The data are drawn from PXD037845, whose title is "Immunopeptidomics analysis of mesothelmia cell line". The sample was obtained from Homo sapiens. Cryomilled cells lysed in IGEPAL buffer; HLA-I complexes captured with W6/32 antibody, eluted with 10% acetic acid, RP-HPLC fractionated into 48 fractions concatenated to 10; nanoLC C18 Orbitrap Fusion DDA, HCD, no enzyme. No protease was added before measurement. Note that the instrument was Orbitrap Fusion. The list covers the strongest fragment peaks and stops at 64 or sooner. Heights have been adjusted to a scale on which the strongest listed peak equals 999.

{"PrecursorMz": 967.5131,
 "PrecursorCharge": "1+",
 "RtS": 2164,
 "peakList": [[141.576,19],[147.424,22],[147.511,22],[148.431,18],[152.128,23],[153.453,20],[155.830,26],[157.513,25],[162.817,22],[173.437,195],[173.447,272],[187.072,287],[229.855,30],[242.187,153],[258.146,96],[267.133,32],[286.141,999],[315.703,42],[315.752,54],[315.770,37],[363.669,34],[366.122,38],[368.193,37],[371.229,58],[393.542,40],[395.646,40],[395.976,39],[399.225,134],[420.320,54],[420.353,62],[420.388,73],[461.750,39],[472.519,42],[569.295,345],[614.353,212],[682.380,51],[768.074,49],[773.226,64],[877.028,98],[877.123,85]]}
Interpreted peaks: 187.072 -> b2, 242.187 -> internal LK, 258.146 -> a3, 267.133 -> y2, 286.141 -> b3, 371.229 -> a4, 399.225 -> b4, 569.295 -> y5, 614.353 -> b6, 682.380 -> y6
Ranked matches: {"GEVLKSSTF": 0.50, "GEVIKSSTF": 0.50}
I/L variants: identical fragment masses.
Neutral mass: 966.506 Da